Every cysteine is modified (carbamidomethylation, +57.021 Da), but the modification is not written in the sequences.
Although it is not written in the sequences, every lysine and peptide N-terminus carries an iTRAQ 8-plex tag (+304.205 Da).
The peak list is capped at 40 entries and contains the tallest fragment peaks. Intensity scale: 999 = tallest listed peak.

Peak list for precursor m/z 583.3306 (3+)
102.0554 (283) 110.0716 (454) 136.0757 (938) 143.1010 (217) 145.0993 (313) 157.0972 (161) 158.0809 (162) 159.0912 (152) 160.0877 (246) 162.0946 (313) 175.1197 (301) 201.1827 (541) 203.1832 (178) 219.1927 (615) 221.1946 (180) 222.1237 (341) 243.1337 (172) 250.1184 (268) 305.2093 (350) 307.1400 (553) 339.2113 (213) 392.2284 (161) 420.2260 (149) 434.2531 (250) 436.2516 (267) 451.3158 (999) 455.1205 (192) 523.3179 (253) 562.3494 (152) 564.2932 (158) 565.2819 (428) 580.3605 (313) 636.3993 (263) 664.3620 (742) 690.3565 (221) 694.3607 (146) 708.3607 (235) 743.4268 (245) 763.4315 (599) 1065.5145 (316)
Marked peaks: y(1) +K at 451.3158 | y(2) +E at 580.3605 | y(3) +Y at 743.4268 | b(1) +E at 434.2531 | b(3) +MV at 664.3620 | b(4) +V at 763.4315 | y(2)-H2O at 562.3494 | imm E at 102.0554 | imm Y at 136.0757 | whole tag at 305.2093
Peptide: EMVVLEYEK, probability 99%
Mods: only the fixed ones; Molecular formula: C65[13C]14H130N16[15N]2O23S; Theoretical neutral mass: 1746.9687 Da; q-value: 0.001; Residues whose order the peaks leave open: M2-V3, L5-E6

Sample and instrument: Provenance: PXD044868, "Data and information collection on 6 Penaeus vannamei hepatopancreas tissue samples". Taxonomy: Penaeus vannamei. Sample conditions: material: hepatopancreas; treatment: white spot syndrome virus infection; time: 12 h post infection. Proteins were digested with trypsin. Recorded on Q Exactive HF.